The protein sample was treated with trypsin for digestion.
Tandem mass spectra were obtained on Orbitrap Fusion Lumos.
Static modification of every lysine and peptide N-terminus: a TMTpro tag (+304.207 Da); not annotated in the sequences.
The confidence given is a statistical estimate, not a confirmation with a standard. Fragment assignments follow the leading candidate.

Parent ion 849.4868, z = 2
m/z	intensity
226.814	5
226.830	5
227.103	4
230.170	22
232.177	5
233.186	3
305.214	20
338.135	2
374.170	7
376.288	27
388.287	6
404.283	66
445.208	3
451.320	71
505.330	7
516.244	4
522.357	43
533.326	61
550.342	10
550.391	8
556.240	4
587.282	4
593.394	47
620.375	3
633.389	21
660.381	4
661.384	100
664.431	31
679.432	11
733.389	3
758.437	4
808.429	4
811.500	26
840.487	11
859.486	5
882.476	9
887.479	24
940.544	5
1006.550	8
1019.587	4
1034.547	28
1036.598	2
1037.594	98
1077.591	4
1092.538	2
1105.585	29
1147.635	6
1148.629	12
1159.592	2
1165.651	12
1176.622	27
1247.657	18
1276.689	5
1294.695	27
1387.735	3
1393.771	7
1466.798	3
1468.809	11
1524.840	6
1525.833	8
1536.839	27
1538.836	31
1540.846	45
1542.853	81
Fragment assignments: y1 at 451.320; y2 at 522.357; y3 at 593.394; y4 at 664.431; y5 at 811.500; y6 at 940.544; y7 at 1037.594; y8 at 1165.651; y9 at 1294.695; b1 at 404.283; b2 at 533.326; b3 at 661.384; b4 at 758.437; b5 at 887.479; b6 at 1034.547; b7 at 1105.585; b8 at 1176.622; b9 at 1247.657; y7-H2O at 1019.587; y8-H2O at 1147.635; y8-NH3 at 1148.629; y9-H2O at 1276.689; b8-NH3 at 1159.592; a1 at 376.288; a2 at 505.330; a3 at 633.389; a5 at 859.486; a6 at 1006.550; a7 at 1077.591; p-H2O 2+ at 840.487; int. PE at 227.103; int. PEF at 374.170; int. PEFA at 445.208; int. PEFAA at 516.244; int. PEFAAA at 587.282; tag ion at 305.214
Rank 1: VQ(deam)QPEFAAAK - 99%
Modified residues: deamidation on Q2
Elemental formula: C65[13C]14H126N14[15N]4O22
Explained intensity: 72%
Bonds covered: 9 of 9
Neutral mass: 1696.959 Da